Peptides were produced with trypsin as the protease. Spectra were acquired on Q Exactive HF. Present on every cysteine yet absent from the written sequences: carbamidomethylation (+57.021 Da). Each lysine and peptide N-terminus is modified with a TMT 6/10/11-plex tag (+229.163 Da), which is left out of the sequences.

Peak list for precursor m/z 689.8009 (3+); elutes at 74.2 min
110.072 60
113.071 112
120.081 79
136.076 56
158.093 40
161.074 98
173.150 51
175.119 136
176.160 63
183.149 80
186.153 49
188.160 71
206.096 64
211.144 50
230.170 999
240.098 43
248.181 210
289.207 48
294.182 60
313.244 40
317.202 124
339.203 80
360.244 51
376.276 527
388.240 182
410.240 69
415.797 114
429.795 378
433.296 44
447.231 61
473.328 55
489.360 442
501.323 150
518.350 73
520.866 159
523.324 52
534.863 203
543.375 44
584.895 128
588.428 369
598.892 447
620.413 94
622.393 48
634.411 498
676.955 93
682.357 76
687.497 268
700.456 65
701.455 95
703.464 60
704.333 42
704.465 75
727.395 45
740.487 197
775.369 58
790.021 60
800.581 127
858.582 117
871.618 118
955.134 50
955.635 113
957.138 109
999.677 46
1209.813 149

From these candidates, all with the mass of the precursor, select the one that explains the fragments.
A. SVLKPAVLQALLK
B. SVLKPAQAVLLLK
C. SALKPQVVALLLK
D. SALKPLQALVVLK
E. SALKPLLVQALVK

Result: D, SALKPLQALVVLK.

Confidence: 99%
Peak annotations: 183.15 is internal-PL-CO, 211.14 is internal-PL, 230.17 is tag ion, 289.21 is a1, 317.20 is b1, 339.20 is internal-PLQ, 360.24 is a2, 376.28 is y1, 388.24 is b2, 410.24 is internal-PLQA, 429.80 is b4^2, 473.33 is a3, 489.36 is y2, 501.32 is b3, 523.32 is internal-PLQAL, 534.86 is b6^2, 588.43 is y3, 598.89 is b7^2, 622.39 is internal-PLQALV, 634.41 is b8^2, 687.50 is y4, 740.49 is b10^2, 790.02 is b11^2, 800.58 is y5, 858.58 is b4, 871.62 is y6, 955.64 is b5, 999.68 is y7, 1209.81 is y9